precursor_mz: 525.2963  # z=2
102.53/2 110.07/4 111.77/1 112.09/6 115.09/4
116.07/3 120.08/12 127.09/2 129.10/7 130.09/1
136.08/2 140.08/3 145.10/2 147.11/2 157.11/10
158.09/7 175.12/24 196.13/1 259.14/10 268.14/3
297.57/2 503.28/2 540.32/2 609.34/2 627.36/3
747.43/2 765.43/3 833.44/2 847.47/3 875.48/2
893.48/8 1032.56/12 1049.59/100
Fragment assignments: immonium R-NH3 = 112.09 | immonium F = 120.08 | y1-H2O = 157.11 | y1-NH3 = 158.09 | y1 = 175.12 | y2-NH3 = 259.14 | b2-NH3 = 268.14 | b5 = 540.32 | y5 = 609.34 | b6 = 627.36 | y7 = 765.43 | b8 = 875.48 | y8 = 893.48 | precursor = 1049.59
Likeliest peptide: RQGVVSFTR - 99%
PTMs: none; Elemental formula: C45H76N16O13; Calculated mass: 1048.5778 Da; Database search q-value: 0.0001; Taxon: Bacillus subtilis; Observed mass: 1048.578 Da

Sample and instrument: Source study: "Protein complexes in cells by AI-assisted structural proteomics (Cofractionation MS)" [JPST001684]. The biological material was derived from Bacillus subtilis subsp. subtilis str. 168. Experimental condition: strain: 168. Protein cleavage by trypsin. Acquisition instrument: Q Exactive.